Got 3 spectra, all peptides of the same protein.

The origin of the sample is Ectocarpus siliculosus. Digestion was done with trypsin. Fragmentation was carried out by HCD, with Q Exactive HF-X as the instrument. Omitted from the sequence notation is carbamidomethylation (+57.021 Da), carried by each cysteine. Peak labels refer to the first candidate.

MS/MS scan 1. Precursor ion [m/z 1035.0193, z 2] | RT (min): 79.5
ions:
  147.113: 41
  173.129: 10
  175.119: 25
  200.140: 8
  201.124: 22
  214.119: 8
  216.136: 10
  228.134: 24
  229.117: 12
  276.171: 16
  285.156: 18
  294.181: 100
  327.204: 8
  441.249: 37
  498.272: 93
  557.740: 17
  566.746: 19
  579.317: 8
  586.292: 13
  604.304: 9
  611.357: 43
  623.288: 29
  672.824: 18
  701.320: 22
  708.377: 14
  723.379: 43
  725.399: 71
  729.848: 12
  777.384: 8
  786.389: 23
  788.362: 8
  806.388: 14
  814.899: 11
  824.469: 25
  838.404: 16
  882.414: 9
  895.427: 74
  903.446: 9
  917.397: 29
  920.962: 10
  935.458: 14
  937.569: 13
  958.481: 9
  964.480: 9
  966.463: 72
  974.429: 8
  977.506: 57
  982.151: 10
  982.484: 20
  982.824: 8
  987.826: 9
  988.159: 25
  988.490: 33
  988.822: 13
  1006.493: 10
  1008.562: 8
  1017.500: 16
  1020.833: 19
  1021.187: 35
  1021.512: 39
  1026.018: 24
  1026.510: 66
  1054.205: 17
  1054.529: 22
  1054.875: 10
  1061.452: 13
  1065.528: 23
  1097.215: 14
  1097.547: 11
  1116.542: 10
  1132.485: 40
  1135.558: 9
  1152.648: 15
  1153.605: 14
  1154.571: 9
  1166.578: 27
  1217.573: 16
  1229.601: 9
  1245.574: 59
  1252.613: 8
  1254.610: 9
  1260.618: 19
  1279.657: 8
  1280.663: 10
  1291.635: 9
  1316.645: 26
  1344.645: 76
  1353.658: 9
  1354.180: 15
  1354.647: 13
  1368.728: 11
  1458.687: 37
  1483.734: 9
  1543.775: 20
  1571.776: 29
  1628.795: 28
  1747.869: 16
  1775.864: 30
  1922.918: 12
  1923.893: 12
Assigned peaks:
y1+ 147.113
y2+ 294.181
y3+ 441.249
y4+ 498.272
y5+ 611.357
y6+ 725.399
y7+ 824.469
y11+ 1152.648
y13+ 1368.728
y14+ 1483.734
y17++ 920.962
y18++ 977.506
b2+ 229.117
b5+ 586.292
b6+ 701.320
b7+ 788.362
b8+ 917.397
b9+ 974.429
b10+ 1061.452
b11+ 1132.485
b11++ 566.746
b12+ 1245.574
b12++ 623.288
b13+ 1344.645
b13++ 672.824
b14+ 1458.687
b14++ 729.848
b15+ 1571.776
b15++ 786.389
b16+ 1628.795
b16++ 814.899
b17+ 1775.864
b18+ 1922.918
y2-H2O+ 276.171
y6-NH3+ 708.377
b11-H2O++ 557.740
b15-H2O++ 777.384
b16-NH3++ 806.388
a2+ 201.124
a12+ 1217.573
a13+ 1316.645
a15+ 1543.775
a17+ 1747.869
precursor-H2O++ 1026.018
precursor-NH3++ 1026.510
internal NL-CO 200.140
internal VN 214.119
internal NL 228.134
internal NLG 285.156
internal LVN 327.204
Plausible peptides:
#1 DLSNRDSEGSALVNLGFFK (prob. 0.99)

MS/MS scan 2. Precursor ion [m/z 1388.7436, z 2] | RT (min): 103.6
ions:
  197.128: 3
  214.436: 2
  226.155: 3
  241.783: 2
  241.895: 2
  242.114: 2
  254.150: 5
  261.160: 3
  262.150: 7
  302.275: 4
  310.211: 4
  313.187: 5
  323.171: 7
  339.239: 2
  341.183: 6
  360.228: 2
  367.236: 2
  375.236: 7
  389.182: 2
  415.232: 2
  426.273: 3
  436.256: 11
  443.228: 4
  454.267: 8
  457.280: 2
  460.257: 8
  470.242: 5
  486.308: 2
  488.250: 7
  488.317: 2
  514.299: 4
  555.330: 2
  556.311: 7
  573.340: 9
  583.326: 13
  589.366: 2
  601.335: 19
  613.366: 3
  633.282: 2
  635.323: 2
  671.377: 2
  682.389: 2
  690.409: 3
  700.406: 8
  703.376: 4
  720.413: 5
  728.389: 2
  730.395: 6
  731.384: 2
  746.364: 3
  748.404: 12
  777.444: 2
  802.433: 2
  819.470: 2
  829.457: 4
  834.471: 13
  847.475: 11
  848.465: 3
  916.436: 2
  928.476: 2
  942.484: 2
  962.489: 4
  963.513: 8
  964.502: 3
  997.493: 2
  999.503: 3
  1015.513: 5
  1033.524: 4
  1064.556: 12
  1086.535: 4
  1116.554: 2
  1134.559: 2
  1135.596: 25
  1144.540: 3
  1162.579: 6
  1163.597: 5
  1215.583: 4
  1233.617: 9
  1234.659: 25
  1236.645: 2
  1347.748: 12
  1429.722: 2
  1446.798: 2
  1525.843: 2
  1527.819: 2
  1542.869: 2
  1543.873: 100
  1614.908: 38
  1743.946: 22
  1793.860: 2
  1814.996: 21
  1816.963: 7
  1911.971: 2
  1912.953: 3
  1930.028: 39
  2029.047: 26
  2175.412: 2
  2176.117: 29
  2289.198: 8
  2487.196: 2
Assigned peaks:
y2+ 262.150
y3+ 375.236
y4+ 488.317
y5+ 589.366
y6+ 690.409
y7+ 777.444
y8+ 834.471
y9+ 963.513
y10+ 1064.556
y11+ 1135.596
y12+ 1234.659
y13+ 1347.748
y14+ 1446.798
y15+ 1543.873
y16+ 1614.908
y17+ 1743.946
y18+ 1814.996
y19+ 1930.028
y20+ 2029.047
y21+ 2176.117
b4+ 389.182
b5+ 488.250
b6+ 601.335
b7+ 748.404
b8+ 847.475
b9+ 962.489
b10+ 1033.524
b11+ 1162.579
b12+ 1233.617
b14+ 1429.722
b23+ 2289.198
y15-H2O+ 1525.843
y19-H2O+ 1911.971
y19-NH3+ 1912.953
b5-H2O+ 470.242
b6-H2O+ 583.326
b7-H2O+ 730.395
b8-H2O+ 829.457
b10-H2O+ 1015.513
b12-H2O+ 1215.583
a5+ 460.257
a6+ 573.340
a7+ 720.413
internal PV 197.128
internal SGP 242.114
internal GPV 254.150
internal LF 261.160
internal PVL 310.211
internal SGPV 341.183
internal VLF 360.228
internal GPVL 367.236
internal PVLF 457.280
internal PVLFVD 671.377
Plausible peptides:
#1 FSGPVLFVDAEAPVIVATEGSTTIISR (prob. 0.99)

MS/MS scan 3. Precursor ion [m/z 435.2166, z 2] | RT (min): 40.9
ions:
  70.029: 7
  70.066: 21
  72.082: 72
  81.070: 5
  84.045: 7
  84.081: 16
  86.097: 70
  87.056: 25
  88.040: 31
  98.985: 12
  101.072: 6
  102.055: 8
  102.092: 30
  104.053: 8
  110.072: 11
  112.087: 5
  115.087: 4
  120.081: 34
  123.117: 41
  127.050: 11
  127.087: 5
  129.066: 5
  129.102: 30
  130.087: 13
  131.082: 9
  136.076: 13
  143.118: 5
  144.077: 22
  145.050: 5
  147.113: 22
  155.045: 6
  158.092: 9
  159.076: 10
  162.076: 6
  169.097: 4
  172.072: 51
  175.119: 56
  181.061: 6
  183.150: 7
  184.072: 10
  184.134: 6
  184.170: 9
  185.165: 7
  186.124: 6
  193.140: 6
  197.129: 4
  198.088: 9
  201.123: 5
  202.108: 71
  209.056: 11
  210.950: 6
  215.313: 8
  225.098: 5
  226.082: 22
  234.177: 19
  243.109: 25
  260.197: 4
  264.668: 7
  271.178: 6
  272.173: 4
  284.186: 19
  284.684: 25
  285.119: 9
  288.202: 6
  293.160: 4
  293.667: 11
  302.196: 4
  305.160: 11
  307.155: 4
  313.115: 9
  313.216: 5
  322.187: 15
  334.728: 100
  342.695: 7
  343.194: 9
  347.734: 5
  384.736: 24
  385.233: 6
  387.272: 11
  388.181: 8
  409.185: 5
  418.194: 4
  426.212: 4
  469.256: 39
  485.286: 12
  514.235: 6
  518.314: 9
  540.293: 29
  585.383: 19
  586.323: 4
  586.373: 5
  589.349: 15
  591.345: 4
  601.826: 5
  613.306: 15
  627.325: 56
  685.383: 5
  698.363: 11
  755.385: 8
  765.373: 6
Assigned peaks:
y1+ 175.119
y2+ 322.187
y3+ 469.256
y4+ 540.293
y5+ 627.325
y6+ 698.363
y7+ 755.385
b2+ 172.072
b3+ 243.109
y1-NH3+ 158.092
y2-NH3+ 305.160
b2-NH3+ 155.045
b3-H2O+ 225.098
b3-NH3+ 226.082
b4-NH3+ 313.115
a1+ 87.056
a2+ 144.077
precursor-H2O++ 426.212
immonium R-NH3 112.087
immonium F 120.081
Plausible peptides:
#1 NGASAFFR (prob. 0.99)
Probably co-isolated: VNRNEVAMVLR (3+), giving y2+ 288.202, y3+ 387.272, y4+ 518.314, y5+ 589.349, b5+ 613.306

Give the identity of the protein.
Uncharacterized protein (Esi_0417_0002, D7G0Q4).

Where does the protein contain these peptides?
NGASAFFR (261-268), DLSNRDSEGSALVNLGFFK (269-287), FSGPVLFVDAEAPVIVATEGSTTIISR (288-314).

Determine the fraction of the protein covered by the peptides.
The sequence coverage is 54 of 350 residues, equal to 15%.